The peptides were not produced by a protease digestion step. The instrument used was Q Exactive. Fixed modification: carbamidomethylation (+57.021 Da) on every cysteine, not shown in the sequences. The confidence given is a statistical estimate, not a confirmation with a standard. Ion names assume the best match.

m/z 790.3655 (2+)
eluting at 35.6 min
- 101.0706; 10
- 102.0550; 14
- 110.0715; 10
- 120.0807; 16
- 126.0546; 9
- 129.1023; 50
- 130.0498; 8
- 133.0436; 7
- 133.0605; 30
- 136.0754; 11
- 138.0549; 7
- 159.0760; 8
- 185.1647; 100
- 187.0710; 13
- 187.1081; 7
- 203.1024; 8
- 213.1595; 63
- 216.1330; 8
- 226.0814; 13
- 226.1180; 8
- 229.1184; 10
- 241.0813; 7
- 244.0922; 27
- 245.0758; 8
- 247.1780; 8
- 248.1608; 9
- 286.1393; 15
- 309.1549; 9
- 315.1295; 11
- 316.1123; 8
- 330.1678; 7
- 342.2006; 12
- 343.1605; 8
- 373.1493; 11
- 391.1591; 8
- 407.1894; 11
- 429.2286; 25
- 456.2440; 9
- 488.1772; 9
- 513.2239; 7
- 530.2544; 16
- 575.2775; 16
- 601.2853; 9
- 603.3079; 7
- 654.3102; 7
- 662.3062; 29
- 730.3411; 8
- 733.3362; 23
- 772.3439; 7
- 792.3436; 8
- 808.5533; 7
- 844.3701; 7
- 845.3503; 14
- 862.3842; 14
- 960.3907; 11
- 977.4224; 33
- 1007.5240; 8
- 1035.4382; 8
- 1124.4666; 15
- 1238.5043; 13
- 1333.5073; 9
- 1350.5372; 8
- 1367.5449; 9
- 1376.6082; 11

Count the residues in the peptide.
The peptide has 14 residues.

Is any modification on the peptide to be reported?
No modifications to list.

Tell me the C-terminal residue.
N (asparagine).

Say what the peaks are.
133.0605 y1 +N; 575.2775 y5; 662.3062 y6 +S; 733.3362 y7 +A; 862.3842 y8 +E; 977.4224 y9 +D; 1124.4666 y10 +F; 1238.5043 y11 +N; 1367.5449 y12 +E; 213.1595 b2 +LV; 342.2006 b3 +E; 456.2440 b4 +N; 603.3079 b5 +F; 1376.6082 b12; 187.0710 y2-17; 315.1295 y3-18; 316.1123 y3-17; 844.3701 y8-18; 845.3503 y8-17; 960.3907 y9-17; 1350.5372 y12-17; 185.1647 a2; 159.0760 internal-AS; 216.1330 internal-SK; 226.0814 internal-EN-18; 229.1184 internal-VE; 244.0922 internal-EN; 245.0758 internal-DE; 343.1605 internal-VEN; 373.1493 internal-ENF-18; 391.1591 internal-ENF; 102.0550 Imm-E; 120.0807 Imm-F

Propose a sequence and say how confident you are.
LVENFDEASKNEAN - very strong